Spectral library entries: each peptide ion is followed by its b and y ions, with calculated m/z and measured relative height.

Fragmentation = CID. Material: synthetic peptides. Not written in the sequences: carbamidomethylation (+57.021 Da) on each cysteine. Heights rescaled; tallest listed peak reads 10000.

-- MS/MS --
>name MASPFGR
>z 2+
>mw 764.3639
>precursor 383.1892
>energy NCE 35
563.294[10000] [y5]
476.262[5156] [y4]
203.085[4504] [b2]
175.119[2629] [y1]
634.331[2629] [y6]
290.117[2401] [b3]
282.150[2109] [y5(2+)]
238.634[326] [y4(2+)]
232.140[159] [y2]
379.209[119] [y3]
534.238[68] [b5]
317.669[49] [y6(2+)]
591.260[19] [b6]

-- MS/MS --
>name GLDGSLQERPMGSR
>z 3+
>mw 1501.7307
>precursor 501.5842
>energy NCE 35
666.820[10000] [y12(2+)]
609.306[2067] [y11(2+)]
480.738[737] [y8(2+)]
537.280[712] [y9(2+)]
171.113[510] [b2]
580.796[446] [y10(2+)]
416.708[424] [y7(2+)]
547.266[421] [y5]
478.743[411] [b9(2+)]
286.140[273] [b3]
352.187[184] [y6(2+)]
343.161[148] [b4]
671.336[133] [b7]
430.193[130] [b5]
274.136[110] [y5(2+)]
543.277[104] [b6]
800.378[73] [b8]
621.301[57] [b12(2+)]
450.213[56] [y4]
956.480[37] [b9]
527.270[27] [b10(2+)]
319.172[23] [y3]
175.119[22] [y1]
262.151[20] [y2]
703.367[6] [y6]
723.362[6] [y13(2+)]
160.090[5] [y3(2+)]
832.409[3] [y7]
1073.552[2] [y9]
1053.532[1] [b10]

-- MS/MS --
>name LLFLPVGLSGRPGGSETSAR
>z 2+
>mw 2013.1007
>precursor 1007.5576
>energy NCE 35
861.406[10000] [y9]
1153.709[5269] [b11]
764.353[3550] [y8]
764.397[3550] [y16(2+)]
1580.880[3325] [b16]
434.236[2465] [y4]
820.939[2396] [y17(2+)]
374.244[1764] [b3]
1839.996[1707] [b19]
894.474[1533] [y18(2+)]
650.310[1072] [y6]
1527.787[880] [y16]
666.337[856] [y14(2+)]
707.332[728] [y7]
740.471[573] [b7]
1161.561[467] [y12]
853.555[442] [b8]
1331.666[431] [y14]
537.768[421] [y11(2+)]
487.328[365] [b4]
1451.837[363] [b15]
940.587[331] [b9]
790.943[286] [b16(2+)]
1430.735[245] [y15]
1074.529[235] [y11]
584.381[231] [b5]
1640.871[227] [y17]
1250.762[208] [b12]
1274.645[200] [y13]
581.284[190] [y12(2+)]
1768.959[183] [b18]
1364.805[175] [b14]
726.422[173] [b15(2+)]
333.188[99] [y3]
637.826[85] [y13(2+)]
884.983[79] [b18(2+)]
509.257[55] [y10(2+)]
920.502[53] [b19(2+)]
715.871[51] [y15(2+)]
1017.507[37] [y10]

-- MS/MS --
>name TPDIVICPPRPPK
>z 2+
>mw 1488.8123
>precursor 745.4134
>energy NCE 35
691.425[10000] [y6]
851.456[6255] [y7]
964.540[5200] [y8]
1063.608[3328] [y9]
526.287[1957] [b5]
639.371[1915] [b6]
646.363[1752] [y11(2+)]
1149.609[1564] [b10]
623.834[1434] [b11(2+)]
588.850[1326] [y10(2+)]
799.402[1318] [b7]
427.219[1208] [b4]
694.890[1021] [y12(2+)]
314.135[958] [b3]
594.372[909] [y5]
341.218[729] [y3]
672.361[678] [b12(2+)]
426.231[375] [y7(2+)]
532.308[357] [y9(2+)]
1176.692[354] [y10]
1291.719[332] [y11]
575.308[329] [b10(2+)]
497.319[300] [y4]
1343.714[294] [b12]
1246.661[247] [b11]
896.455[186] [b8]
244.166[177] [y2]
993.507[109] [b9]
346.216[102] [y6(2+)]
1388.772[5] [y12]

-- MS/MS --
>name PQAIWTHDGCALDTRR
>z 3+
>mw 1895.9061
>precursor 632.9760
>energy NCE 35
836.405[10000] [y14(2+)]
446.227[9541] [y7(2+)]
744.344[5981] [y12(2+)]
800.886[4092] [y13(2+)]
600.781[2424] [y10(2+)]
474.738[1980] [y8(2+)]
596.319[1766] [b5]
900.434[1610] [y15(2+)]
651.304[1564] [y11(2+)]
619.275[1385] [b11(2+)]
297.156[989] [b3]
532.251[935] [y9(2+)]
226.119[818] [b2]
583.756[790] [b10(2+)]
432.268[784] [y3]
949.453[679] [b8]
547.295[655] [y4]
948.468[612] [y8]
861.904[462] [b15(2+)]
834.426[461] [b7]
475.230[450] [b8(2+)]
410.240[406] [b4]
731.416[380] [y6]
891.447[328] [y7]
733.330[309] [b13(2+)]
697.367[277] [b6]
660.379[269] [y5]
1465.653[206] [b13]
216.638[198] [y3(2+)]
417.716[179] [b7(2+)]
1063.495[152] [y9]
331.220[149] [y2]
274.151[118] [y4(2+)]
366.212[117] [y6(2+)]
1166.505[98] [b10]
1006.474[85] [b9]
1350.626[22] [b12]

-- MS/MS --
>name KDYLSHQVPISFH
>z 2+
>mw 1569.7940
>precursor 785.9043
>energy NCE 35
971.495[10000] [b8]
600.314[8960] [y5]
1415.732[4226] [b12]
721.857[3367] [y12(2+)]
664.343[2896] [y11(2+)]
699.382[2776] [y6]
1181.631[2191] [b10]
744.367[1942] [b6]
872.426[1935] [b7]
708.370[1902] [b12(2+)]
526.270[1649] [y9(2+)]
964.500[1626] [y8]
1051.532[1349] [y9]
1327.679[1309] [y11]
390.177[1227] [y3]
482.754[1004] [y8(2+)]
1268.663[923] [b11]
607.309[822] [b5]
1164.616[607] [y10]
634.835[566] [b11(2+)]
303.145[523] [y2]
1068.547[504] [b9]
520.277[500] [b4]
827.441[469] [y7]
503.261[397] [y4]
244.129[370] [b2]
486.251[351] [b8(2+)]
407.193[312] [b3]
591.319[295] [b10(2+)]
1442.706[290] [y12]
436.717[185] [b7(2+)]
350.195[111] [y6(2+)]
414.224[85] [y7(2+)]

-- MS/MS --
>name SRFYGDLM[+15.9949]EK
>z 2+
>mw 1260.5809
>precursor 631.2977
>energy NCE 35
726.321[10000] [b6]
536.275[6245] [y4]
839.405[1749] [b7]
986.440[1564] [b8]
1115.483[1521] [b9]
1018.455[728] [y8]
276.155[567] [y2]
708.323[541] [y6]
554.272[532] [b4]
423.191[506] [y3]
244.140[370] [b2]
871.387[370] [y7]
611.294[279] [b5]
558.245[255] [b9(2+)]
493.724[214] [b8(2+)]
391.209[210] [b3]
587.782[159] [y9(2+)]
420.206[155] [b7(2+)]
326.155[78] [y5(2+)]
651.302[75] [y5]
509.731[57] [y8(2+)]
436.197[16] [y7(2+)]
306.150[14] [b5(2+)]

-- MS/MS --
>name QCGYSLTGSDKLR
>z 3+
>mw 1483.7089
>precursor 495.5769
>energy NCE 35
598.817[10000] [y11(2+)]
599.264[10000] [b11(2+)]
488.775[3823] [y9(2+)]
388.717[2034] [y7(2+)]
445.259[1271] [y8(2+)]
570.306[941] [y10(2+)]
675.378[914] [y6]
338.193[784] [y6(2+)]
776.426[523] [y7]
416.298[419] [y3]
678.832[378] [y12(2+)]
618.357[308] [y5]
208.653[282] [y3(2+)]
289.096[234] [b2]
309.682[214] [y5(2+)]
531.325[205] [y4]
288.203[192] [y2]
175.119[165] [y1]
709.297[100] [b6]
509.181[97] [b4]
346.118[96] [b3]
655.806[55] [b12(2+)]
266.166[55] [y4(2+)]
596.213[52] [b5]
810.345[17] [b7]
1069.426[14] [b10]
889.510[12] [y8]
867.367[10] [b8]
976.542[5] [y9]
954.399[4] [b9]

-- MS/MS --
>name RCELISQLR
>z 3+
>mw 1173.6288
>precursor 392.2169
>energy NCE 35
503.294[10000] [y4]
336.679[7310] [b5(2+)]
559.266[7095] [b4]
252.150[3245] [y4(2+)]
380.195[2781] [b6(2+)]
308.692[2010] [y5(2+)]
672.350[1521] [b5]
280.136[1357] [b4(2+)]
616.378[1279] [y5]
288.203[1181] [y2]
416.262[1035] [y3]
446.182[998] [b3]
444.224[657] [b7(2+)]
175.119[622] [y1]
365.235[395] [y6(2+)]
500.766[284] [b8(2+)]
208.634[131] [y3(2+)]
159.073[88] [b2(2+)]
429.756[69] [y7(2+)]
223.594[54] [b3(2+)]
759.382[26] [b6]
887.440[21] [b7]
858.504[11] [y7]

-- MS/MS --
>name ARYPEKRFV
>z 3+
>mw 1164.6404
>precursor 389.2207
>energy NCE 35
275.179[10000] [y4(2+)]
617.304[8667] [b5]
549.351[7593] [y4]
421.256[6035] [y3]
228.146[5747] [b2]
524.788[3096] [b8(2+)]
211.132[3044] [y3(2+)]
451.254[2549] [b7(2+)]
339.700[2103] [y5(2+)]
469.758[1981] [y7(2+)]
309.156[1180] [b5(2+)]
678.393[1152] [y5]
265.155[880] [y2]
391.209[410] [b3]
118.086[378] [y1]
244.634[340] [b4(2+)]
547.809[297] [y8(2+)]
488.262[282] [b4]
373.203[238] [b6(2+)]
775.446[164] [y6]
196.108[154] [b3(2+)]
745.399[63] [b6]

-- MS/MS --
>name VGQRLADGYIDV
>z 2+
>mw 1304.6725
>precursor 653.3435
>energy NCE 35
594.804[10000] [b11(2+)]
960.490[4307] [b9]
1073.574[3491] [b10]
480.749[2124] [b9(2+)]
740.405[1757] [b7]
625.378[1587] [b6]
537.291[1564] [b10(2+)]
233.113[908] [y2]
346.197[730] [y3]
797.426[509] [b8]
554.341[467] [b5]
566.282[397] [y5]
681.309[350] [y6]
441.257[251] [b4]
603.809[246] [y11(2+)]
752.346[222] [y7]
1188.601[192] [b11]
509.261[158] [y4]
865.430[154] [y8]
575.299[118] [y10(2+)]
1021.531[89] [y9]
285.156[71] [b3]
370.706[42] [b7(2+)]
1206.611[37] [y11]
399.217[22] [b8(2+)]
1149.590[13] [y10]
313.193[4] [b6(2+)]
511.269[2] [y9(2+)]

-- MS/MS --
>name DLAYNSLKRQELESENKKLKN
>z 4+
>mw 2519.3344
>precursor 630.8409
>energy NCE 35
741.069[10000] [y18(3+)]
796.768[5693] [b20(3+)]
480.777[1748] [y8(2+)]
888.942[1711] [b15(2+)]
229.118[1665] [b2]
754.069[1525] [b19(3+)]
780.904[1323] [b13(2+)]
372.740[1305] [y6(2+)]
648.701[1225] [y16(3+)]
300.155[907] [b3]
716.375[821] [b18(3+)]
716.383[821] [b12(2+)]
619.690[817] [y15(3+)]
539.297[701] [y13(3+)]
502.335[657] [y4]
960.547[638] [y8]
824.420[529] [b14(2+)]
463.219[439] [b4]
531.291[429] [b9(2+)]
945.963[405] [b16(2+)]
744.473[398] [y6]
581.995[367] [y14(3+)]
374.240[296] [y3]
545.299[290] [y9(2+)]
595.320[272] [b10(2+)]
659.841[242] [b11(2+)]
577.262[233] [b5]
777.378[229] [b7]
520.939[201] [b13(3+)]
1130.600[194] [b19(2+)]
972.547[191] [y16(2+)]
261.156[188] [y2]
808.442[185] [y13(2+)]
873.515[175] [y7]
905.473[175] [b8]
872.489[162] [y14(2+)]
1074.058[148] [b18(2+)]
664.294[144] [b6]
1010.011[130] [b17(2+)]
315.719[118] [y5(2+)]
802.443[102] [y20(3+)]
673.676[84] [b17(3+)]
437.261[80] [y7(2+)]
1029.569[77] [y17(2+)]
1089.590[75] [y9]
354.529[70] [b9(3+)]
444.577[69] [y11(3+)]
477.925[65] [b12(3+)]
487.263[62] [y12(3+)]
251.671[61] [y4(2+)]
453.240[59] [b8(2+)]
291.843[50] [y7(3+)]
1202.674[50] [y10]
1061.574[36] [b9]
440.230[34] [b11(3+)]
630.430[18] [y5]
1560.802[6] [b13]
1331.717[5] [y11]

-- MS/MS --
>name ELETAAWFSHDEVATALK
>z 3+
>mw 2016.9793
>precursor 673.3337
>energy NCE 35
737.870[10000] [y13(2+)]
702.351[7393] [y12(2+)]
609.312[5786] [y11(2+)]
823.912[4695] [y15(2+)]
773.388[4436] [y14(2+)]
888.434[3291] [y16(2+)]
535.777[1473] [y10(2+)]
492.261[1055] [y9(2+)]
503.319[809] [y5]
602.387[556] [y6]
879.902[244] [b16(2+)]
586.772[186] [b10(2+)]
846.457[163] [y8]
544.261[155] [b5]
432.282[138] [y4]
936.444[125] [b17(2+)]
615.298[113] [b6]
731.430[105] [y7]
243.134[104] [b2]
758.341[98] [b13(2+)]
372.177[84] [b3]
708.807[80] [b12(2+)]
801.378[71] [b7]
944.976[54] [y17(2+)]
331.234[42] [y3]
1070.548[40] [y10]
473.224[40] [b4]
793.860[39] [b14(2+)]
301.697[35] [y6(2+)]
1035.478[33] [b9]
644.286[31] [b11(2+)]
948.446[28] [b8]
260.197[27] [y2]
844.384[20] [b15(2+)]
1217.616[20] [y11]
423.732[16] [y8(2+)]
983.516[14] [y9]
1416.607[8] [b12]
252.163[4] [y5(2+)]
366.219[2] [y7(2+)]
1172.537[2] [b10]
1403.695[1] [y12]
1515.675[1] [b13]

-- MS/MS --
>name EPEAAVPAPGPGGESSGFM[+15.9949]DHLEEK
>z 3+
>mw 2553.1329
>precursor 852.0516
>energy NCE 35
895.388[10000] [y17(2+)]
597.288[3635] [b6]
930.907[1170] [y18(2+)]
818.351[1139] [y15(2+)]
498.219[828] [b5]
655.341[662] [y5]
917.403[580] [y7]
765.378[360] [b8]
648.282[283] [y11(2+)]
1075.478[252] [b22(2+)]
561.250[230] [y9(2+)]
770.368[209] [y6]
427.182[201] [b4]
1295.557[189] [y11]
919.452[150] [b10]
1204.521[130] [b24(2+)]
604.766[129] [y10(2+)]
1121.493[124] [y9]
328.174[104] [y5(2+)]
741.314[96] [y13(2+)]
518.282[96] [y4]
694.341[96] [b7]
1208.525[90] [y10]
356.145[84] [b3]
1259.590[84] [b14]
769.825[73] [y14(2+)]
1481.621[62] [y13]
405.198[55] [y3]
276.155[37] [y2]
1490.676[36] [b17]
532.740[32] [y8(2+)]
1424.600[29] [y12]
712.804[27] [y12(2+)]
1018.936[25] [b21(2+)]
1433.654[17] [b16]
1346.622[16] [b15]
1016.505[13] [b11]
1073.526[13] [b12]
1130.548[8] [b13]